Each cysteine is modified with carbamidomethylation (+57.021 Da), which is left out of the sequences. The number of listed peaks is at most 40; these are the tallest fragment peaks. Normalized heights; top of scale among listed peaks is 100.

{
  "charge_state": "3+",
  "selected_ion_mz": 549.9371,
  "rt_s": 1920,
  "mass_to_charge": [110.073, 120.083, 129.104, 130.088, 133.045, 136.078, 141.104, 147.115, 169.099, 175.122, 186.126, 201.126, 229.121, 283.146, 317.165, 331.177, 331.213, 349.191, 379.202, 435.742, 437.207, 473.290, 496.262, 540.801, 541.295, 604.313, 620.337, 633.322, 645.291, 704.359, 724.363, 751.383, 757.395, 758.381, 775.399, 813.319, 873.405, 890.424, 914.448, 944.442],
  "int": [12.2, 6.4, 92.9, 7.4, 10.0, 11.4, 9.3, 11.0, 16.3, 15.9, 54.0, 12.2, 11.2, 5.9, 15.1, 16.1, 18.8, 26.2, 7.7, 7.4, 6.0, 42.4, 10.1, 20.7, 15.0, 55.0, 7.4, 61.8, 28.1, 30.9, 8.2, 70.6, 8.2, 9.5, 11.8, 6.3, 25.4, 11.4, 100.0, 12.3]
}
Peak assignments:
175.122: y1 +R
473.290: y4 +GQL
633.322: y5 +C
317.165: y5(2+)
704.359: y6 +A
775.399: y7 +A
890.424: y8 +D
645.291: b6
758.381: b7 +I
873.405: b8 +D
437.207: b8(2+)
944.442: b9 +A
133.045: imm. C(cam)
Candidates:
1. KEQGSDIDAACGQLR (confident, 99%)
Modifications: only the fixed ones
Chemical formula: C65H110N22O26S
Explained intensity: 31%
Cleavages seen: 7 of 14
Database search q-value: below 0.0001
Neutral mass: 1646.789 Da
Further peaks fit a co-eluting peptide: GKYFGTDGVR [z=2] - b2 186.126, y3 331.213, b3 349.191, b4 496.262, y6 604.313, y7 751.383, y8 914.448

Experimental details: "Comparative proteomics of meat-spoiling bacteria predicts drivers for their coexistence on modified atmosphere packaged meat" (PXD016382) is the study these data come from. Sample conditions: material: bacterial cells; medium: meat simulation medium; time: exponential growth phase. Digestion protease: trypsin. Instrument = Q Exactive HF-X; fragmentation = HCD.